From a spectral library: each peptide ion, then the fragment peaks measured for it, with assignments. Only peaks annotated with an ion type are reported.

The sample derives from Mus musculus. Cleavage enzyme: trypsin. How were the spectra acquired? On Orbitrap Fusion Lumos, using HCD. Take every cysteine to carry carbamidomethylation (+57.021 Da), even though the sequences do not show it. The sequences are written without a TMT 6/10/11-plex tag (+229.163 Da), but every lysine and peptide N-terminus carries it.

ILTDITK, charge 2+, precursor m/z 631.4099
(230.1700, 100.00) <tag ion>
(312.1551, 1.85) <int. LTD-18>
(315.2590, 35.90) <a1>
(330.1656, 3.70) <int. LTD>
(343.2539, 50.57) <b1>
(358.2654, 1.75) <y1-18>
(376.2753, 30.36) <y1>
(428.3432, 3.72) <a2>
(456.3379, 26.24) <b2>
(477.3230, 31.13) <y2>
(529.3904, 1.93) <a3>
(557.3854, 9.89) <b3>
(590.4069, 44.51) <y3>
(622.4041, 6.58) <p-18^2+>
(654.4027, 2.43) <b4-18>
(672.4122, 69.56) <b4>
(705.4335, 18.07) <y4>
(757.5014, 3.19) <a5>
(785.4963, 18.09) <b5>
(806.4813, 33.54) <y5>
(868.5347, 1.55) <b6-18>
(886.5436, 9.04) <b6>
(901.5504, 2.91) <y6-18>
(919.5652, 49.60) <y6>
Estimated confidence: confident, 99%